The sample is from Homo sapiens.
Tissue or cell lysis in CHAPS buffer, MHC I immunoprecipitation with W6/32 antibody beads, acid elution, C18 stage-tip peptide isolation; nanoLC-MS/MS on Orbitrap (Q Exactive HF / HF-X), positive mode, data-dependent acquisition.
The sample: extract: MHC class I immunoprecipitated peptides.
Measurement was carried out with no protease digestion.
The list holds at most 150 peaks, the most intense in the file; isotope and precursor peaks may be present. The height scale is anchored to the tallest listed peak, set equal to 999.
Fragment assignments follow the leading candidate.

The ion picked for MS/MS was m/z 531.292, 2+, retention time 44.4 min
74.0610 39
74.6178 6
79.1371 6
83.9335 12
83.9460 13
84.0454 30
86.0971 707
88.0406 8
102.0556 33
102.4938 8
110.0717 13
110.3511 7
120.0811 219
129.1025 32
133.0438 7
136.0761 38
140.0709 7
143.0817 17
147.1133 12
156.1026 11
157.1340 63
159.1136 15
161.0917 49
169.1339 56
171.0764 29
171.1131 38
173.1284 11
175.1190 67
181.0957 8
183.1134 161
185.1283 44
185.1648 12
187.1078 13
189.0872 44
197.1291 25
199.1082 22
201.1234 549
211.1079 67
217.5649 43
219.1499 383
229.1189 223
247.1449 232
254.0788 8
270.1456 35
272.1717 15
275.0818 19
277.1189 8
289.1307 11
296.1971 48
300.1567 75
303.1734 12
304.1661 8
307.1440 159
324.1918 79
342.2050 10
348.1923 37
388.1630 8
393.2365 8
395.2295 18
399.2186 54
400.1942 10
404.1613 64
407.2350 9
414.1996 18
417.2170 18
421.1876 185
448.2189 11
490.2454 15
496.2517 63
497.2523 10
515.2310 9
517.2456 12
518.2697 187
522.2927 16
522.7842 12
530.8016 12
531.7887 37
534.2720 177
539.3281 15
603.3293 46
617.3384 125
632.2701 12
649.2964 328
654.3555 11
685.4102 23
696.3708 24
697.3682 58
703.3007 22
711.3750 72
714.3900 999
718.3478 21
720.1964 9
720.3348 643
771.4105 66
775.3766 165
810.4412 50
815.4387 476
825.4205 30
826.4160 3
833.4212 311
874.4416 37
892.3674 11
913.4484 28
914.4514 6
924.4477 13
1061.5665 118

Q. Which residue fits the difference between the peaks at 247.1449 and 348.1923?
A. The two peaks differ by 101.0474; this matches threonine (T), residue mass 101.0477.

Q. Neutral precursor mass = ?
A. 1060.569 Da, i.e. (m/z − 1.00728) × 2.

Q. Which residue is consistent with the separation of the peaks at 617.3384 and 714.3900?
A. That is a gap of 97.0516, so it matches proline (P) (residue mass 97.0528).

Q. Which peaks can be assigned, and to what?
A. [(175.1190, "y1+"), (417.2170, "y3+"), (518.2697, "y4+"), (617.3384, "y5+"), (714.3900, "y6+"), (815.4387, "y7+"), (247.1449, "b2+"), (348.1923, "b3+"), (400.1942, "y3-NH3+"), (697.3682, "y6-NH3+"), (399.2186, "y7-H2O++"), (219.1499, "a2+"), (522.7842, "prec-NH3++"), (74.0610, "Imm-T"), (84.0454, "Imm-Q-NH3"), (120.0811, "Imm-F")]

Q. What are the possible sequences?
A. FVTPVTNQR
P(correct): 99%

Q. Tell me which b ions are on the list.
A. b2 and b3.

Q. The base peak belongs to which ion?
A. The peak at m/z 714.3900 belongs to y6+, i.e. the last 6 residues (PVTNQR), charge 1+.

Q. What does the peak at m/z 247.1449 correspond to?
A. The peak at m/z 247.1449 comes from b2+, that is, the first 2 residues (FV), charge 1+.